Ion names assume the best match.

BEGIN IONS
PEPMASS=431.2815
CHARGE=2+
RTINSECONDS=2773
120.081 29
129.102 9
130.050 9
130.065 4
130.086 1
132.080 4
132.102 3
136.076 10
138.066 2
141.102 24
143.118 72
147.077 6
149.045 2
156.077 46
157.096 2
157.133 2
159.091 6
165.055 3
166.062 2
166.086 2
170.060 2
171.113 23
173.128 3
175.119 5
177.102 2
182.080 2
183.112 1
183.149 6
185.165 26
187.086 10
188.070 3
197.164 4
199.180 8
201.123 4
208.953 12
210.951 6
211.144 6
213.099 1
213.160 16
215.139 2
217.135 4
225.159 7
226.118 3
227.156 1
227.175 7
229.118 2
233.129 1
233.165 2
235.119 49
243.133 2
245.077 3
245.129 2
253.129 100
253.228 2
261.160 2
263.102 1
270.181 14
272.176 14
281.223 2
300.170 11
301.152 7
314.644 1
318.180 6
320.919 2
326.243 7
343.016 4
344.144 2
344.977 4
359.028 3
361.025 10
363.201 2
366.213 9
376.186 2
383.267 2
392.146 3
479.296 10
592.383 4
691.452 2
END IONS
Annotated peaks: 132.102 is y1; 143.118 is a2; 171.113 is b2; 227.175 is y2-H2O; 270.181 is b3; 383.267 is b4; 479.296 is y4; 592.383 is y5; 691.452 is y6
Match: AVVLHPLL (0.90)
Modifications: none; Formula: C42H72N10O9; Calculated mass: 860.5484 Da; Precursor mass error: +0.1 ppm; Explained intensity: 20%; Order not fixed by the main ion series: A1-V2, H5-L7

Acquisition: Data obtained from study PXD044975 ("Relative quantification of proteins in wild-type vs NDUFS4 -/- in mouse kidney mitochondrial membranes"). Sample species: Mus musculus. Kidney mitochondrial membranes (20 µg) digested with trypsin in 0.5% deoxycholate for 48 h; deoxycholate removed by ethyl acetate extraction; nano C18 reverse-phase LC, 84 min gradient; Q Exactive Plus, HCD top-10 DDA, label-free. Sample details: material: kidney mitochondrial membranes; genotype: Ndufs4 knockout (-/-); health: Leigh syndrome model; time: age 4-5 weeks. Enzymatic digestion was performed using trypsin. Tandem mass spectra were obtained by HCD.